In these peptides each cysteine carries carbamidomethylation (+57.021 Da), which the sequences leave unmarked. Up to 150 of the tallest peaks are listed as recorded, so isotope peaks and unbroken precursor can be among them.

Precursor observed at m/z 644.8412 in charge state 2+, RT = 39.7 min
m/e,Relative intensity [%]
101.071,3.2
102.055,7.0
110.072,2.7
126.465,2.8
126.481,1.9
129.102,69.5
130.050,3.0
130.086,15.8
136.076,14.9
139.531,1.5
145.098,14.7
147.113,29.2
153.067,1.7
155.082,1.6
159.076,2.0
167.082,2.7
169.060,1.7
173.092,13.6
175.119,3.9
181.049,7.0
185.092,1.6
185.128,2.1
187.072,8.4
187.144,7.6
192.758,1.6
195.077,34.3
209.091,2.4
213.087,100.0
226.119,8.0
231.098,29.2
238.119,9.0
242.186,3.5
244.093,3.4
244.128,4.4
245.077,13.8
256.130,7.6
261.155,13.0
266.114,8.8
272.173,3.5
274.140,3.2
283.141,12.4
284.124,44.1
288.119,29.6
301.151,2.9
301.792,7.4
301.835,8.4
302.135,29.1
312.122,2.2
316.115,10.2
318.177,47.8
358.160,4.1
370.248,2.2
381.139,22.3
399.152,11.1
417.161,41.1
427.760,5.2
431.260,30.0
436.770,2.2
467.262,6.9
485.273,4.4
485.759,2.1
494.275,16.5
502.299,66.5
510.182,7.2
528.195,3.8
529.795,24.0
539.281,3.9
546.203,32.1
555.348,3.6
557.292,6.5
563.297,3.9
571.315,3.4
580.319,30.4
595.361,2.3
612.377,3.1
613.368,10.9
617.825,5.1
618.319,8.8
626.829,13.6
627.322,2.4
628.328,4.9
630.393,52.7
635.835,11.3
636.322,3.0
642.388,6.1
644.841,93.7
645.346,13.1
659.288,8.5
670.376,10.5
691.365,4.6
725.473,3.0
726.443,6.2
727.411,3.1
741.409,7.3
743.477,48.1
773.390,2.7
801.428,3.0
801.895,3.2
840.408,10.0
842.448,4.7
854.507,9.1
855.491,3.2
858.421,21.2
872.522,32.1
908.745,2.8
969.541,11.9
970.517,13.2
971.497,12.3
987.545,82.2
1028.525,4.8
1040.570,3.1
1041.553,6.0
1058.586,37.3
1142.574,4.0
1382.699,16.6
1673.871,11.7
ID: [Acetyl]-STADELKALGNK
Reliability: 99%
Modified residues: acetylation on the N-terminus
Chemical formula: C54H93N15O21
Precursor error: +0.6 ppm
Protein match: STI1 domain-containing protein (SMACR_01394, A0A8S8ZUE7)
Position in protein: 2-13
Observed mass: 1287.668 Da
Order not fixed by the main ion series: none
Matched peaks: 102.055 [a1]; 129.102 [y1-H2O]; 130.050 [b1]; 130.086 [y1-NH3]; 145.098 [int TA-CO]; 147.113 [y1]; 155.082 [int TA-H2O]; 159.076 [int AD-CO]; 173.092 [int TA]; 185.128 [int AL]; 187.072 [int AD]; 213.087 [b2-H2O]; 231.098 [b2]; 242.186 [int LK]; 244.128 [y2-NH3]; 245.077 [int DE]; 261.155 [y2]; 274.140 [a3]; 284.124 [b3-H2O]; 288.119 [int TAD]; 301.151 [y3-NH3]; 302.135 [b3]; 316.115 [int ADE]; 318.177 [y3]; 358.160 [int DEL]; 370.248 [int KALG]; 399.152 [b4-H2O]; 417.161 [b4]; 427.760 [y8-H2O++]; 431.260 [y4]; 485.273 [y5-NH3]; 485.759 [y9-NH3++]; 494.275 [y9++]; 502.299 [y5]; 528.195 [b5-H2O]; 529.795 [y10++]; 546.203 [b5]; 571.315 [y11-H2O++]; 580.319 [y11++]; 613.368 [y6-NH3]; 630.393 [y6]; 635.835 [parent-H2O++]; 636.322 [parent-NH3++]; 644.841 [parent++]; 645.346 [parent++ isotope]; 659.288 [b6]; 743.477 [y7]; 840.408 [b8-H2O]; 854.507 [y8-H2O]; 855.491 [y8-NH3]; 858.421 [b8]; 872.522 [y8]; 969.541 [y9-H2O]; 970.517 [y9-NH3]; 971.497 [b9]; 987.545 [y9]; 1028.525 [b10]; 1040.570 [y10-H2O]; 1041.553 [y10-NH3]; 1058.586 [y10]; 1142.574 [b11]

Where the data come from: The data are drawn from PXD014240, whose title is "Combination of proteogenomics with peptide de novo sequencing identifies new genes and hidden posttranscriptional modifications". Species sampled: Sordaria macrospora. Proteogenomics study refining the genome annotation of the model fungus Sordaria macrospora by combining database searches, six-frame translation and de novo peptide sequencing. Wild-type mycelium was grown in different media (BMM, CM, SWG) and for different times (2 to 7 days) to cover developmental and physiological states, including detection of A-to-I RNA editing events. Conditions of this sample: strain: R19027 (wild type); genotype: wild type; genome: PRJNA391581; material: mycelium; time: 7 days; medium: BMM liquid medium; method: trypsin digestion, pH 8. The protein sample was treated with trypsin for digestion.